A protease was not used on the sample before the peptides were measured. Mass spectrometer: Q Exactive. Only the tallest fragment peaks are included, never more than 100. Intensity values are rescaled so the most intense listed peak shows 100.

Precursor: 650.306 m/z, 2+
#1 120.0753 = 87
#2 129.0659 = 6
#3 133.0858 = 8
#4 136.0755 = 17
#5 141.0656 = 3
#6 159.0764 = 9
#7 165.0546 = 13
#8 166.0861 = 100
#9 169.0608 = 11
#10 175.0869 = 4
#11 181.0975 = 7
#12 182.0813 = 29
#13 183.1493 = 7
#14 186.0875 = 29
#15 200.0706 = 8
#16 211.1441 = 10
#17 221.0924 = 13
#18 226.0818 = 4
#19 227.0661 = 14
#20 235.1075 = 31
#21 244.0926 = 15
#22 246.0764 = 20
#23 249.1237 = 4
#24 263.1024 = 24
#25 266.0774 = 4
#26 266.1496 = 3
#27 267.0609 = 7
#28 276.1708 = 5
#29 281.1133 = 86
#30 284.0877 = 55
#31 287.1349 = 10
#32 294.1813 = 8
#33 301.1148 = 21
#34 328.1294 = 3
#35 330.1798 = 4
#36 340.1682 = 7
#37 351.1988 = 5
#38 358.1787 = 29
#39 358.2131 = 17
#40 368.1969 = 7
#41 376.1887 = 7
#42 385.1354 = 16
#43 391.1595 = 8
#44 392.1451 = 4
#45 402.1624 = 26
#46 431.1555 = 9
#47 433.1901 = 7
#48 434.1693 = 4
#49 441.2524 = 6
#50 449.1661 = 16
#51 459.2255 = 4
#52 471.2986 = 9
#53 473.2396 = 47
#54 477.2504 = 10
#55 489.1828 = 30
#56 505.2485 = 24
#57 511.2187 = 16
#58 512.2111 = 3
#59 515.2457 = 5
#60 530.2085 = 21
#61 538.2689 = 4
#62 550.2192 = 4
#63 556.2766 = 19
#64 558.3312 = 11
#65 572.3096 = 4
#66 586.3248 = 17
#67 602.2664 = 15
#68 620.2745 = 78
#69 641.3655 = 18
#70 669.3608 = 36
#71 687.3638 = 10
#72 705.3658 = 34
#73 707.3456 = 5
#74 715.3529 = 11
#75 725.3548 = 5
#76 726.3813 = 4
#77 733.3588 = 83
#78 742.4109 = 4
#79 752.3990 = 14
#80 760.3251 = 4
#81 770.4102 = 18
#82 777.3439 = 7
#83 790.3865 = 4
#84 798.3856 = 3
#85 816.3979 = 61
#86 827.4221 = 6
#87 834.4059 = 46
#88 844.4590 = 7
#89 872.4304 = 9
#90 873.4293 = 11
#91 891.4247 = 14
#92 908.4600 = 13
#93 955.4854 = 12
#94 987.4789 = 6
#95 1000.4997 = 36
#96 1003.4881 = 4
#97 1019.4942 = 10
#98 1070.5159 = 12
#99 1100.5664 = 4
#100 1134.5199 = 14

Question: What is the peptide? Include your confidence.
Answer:
1. M(+15.99)PLFDITGQDF - firm, 99%

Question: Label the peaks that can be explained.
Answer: 166.0861 y1 | 281.1133 y2 | 358.1787 b3 | 505.2485 b4 | 620.2745 b5 | 733.3588 b6 | 834.4059 b7 | 891.4247 b8 | 1019.4942 b9 | 1134.5199 b10 | 263.1024 y2-H2O | 391.1595 y3-H2O | 392.1451 y3-NH3 | 449.1661 y4-NH3 | 550.2192 y5-NH3 | 777.3439 y7-H2O | 181.0975 b2-CH4SO | 294.1813 b3-CH4SO | 340.1682 b3-H2O | 441.2524 b4-CH4SO | 556.2766 b5-CH4SO | 602.2664 b5-H2O | 669.3608 b6-CH4SO | 715.3529 b6-H2O | 770.4102 b7-CH4SO | 816.3979 b7-H2O | 955.4854 b9-CH4SO | 1070.5159 b10-CH4SO | 477.2504 a4 | 705.3658 a6 | 287.1349 TGQ internal | 301.1148 GQD internal | 358.2131 PLF internal | 376.1887 LFD internal | 402.1624 TGQD internal | 473.2396 PLFD internal | 586.3248 PLFDI internal

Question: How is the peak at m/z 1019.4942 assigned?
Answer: Assignment for m/z 1019.4942: b9, i.e. the first 9 residues (MPLFDITGQ), charge 1+.